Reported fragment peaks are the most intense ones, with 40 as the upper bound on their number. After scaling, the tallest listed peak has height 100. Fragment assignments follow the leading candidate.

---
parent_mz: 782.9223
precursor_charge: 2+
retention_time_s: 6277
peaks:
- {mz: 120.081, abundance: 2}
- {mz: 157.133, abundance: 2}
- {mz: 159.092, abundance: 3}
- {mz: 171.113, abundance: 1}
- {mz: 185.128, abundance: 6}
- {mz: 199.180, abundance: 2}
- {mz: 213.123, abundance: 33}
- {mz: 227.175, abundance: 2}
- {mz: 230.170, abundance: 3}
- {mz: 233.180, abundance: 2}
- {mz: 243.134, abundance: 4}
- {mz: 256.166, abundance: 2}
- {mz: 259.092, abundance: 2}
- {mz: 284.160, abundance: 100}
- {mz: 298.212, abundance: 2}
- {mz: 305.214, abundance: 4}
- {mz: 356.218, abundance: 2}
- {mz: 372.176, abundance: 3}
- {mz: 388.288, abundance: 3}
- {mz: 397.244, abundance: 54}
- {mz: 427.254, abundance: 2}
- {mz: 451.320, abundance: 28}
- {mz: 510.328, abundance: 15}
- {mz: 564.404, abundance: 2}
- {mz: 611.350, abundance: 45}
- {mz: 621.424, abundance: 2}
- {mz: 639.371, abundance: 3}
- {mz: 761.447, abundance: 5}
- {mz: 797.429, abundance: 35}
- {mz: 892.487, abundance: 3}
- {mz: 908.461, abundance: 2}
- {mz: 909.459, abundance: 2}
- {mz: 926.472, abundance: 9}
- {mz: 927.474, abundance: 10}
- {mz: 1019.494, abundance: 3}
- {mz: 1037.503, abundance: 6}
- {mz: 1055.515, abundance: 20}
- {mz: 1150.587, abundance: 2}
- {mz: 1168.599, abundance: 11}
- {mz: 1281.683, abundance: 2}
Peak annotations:
ion	m/z
y1+ +K(tmtpro)	451.320
y2+ +C(cam)	611.350
y3+ +W	797.429
y4+ +E	926.472
y5+ +E	1055.515
y6+ +L	1168.599
y7+ +L	1281.683
b2+ +(ac)-AV	213.123
b3+ +A	284.160
b4+ +L	397.244
b5+ +L	510.328
b6+ +E	639.371
y4-H2O+	908.461
y5-H2O+	1037.503
y6-H2O+	1150.587
a2+	185.128
a3+	256.166
VA internal	171.113
LL-CO internal	199.180
LL internal	227.175
LE internal	243.134
EE internal	259.092
ALL internal	298.212
LLE internal	356.218
LEE internal	372.176
ALLE internal	427.254
immonium W	159.092
whole tag	305.214
y4-H2O+ isotope	909.459
y4+ isotope	927.474
Leading candidate: (ac)-AVALLEEWC(cam)K(tmtpro)
Confidence in the match: very high
Mods: acetylation on the N-terminus, carbamidomethylation on C9 and a TMTpro tag on K10
Calculated monoisotopic mass: 1563.8292 Da
Intensity explained: 94%
Backbone bonds with an ion: 8 of 9
Protein match: PNMA family member 2 (Pnma2, D4A068)
Protein positions: 2-11
Measured neutral mass: 1563.830 Da
Residues the ladder does not order: A1-V2

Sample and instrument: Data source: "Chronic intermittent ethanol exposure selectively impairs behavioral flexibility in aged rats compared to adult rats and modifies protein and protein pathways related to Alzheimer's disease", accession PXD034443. Sampled organism(s): Rattus norvegicus. Digestion was done with trypsin. The mass spectrometer used for acquisition was Q Exactive HF.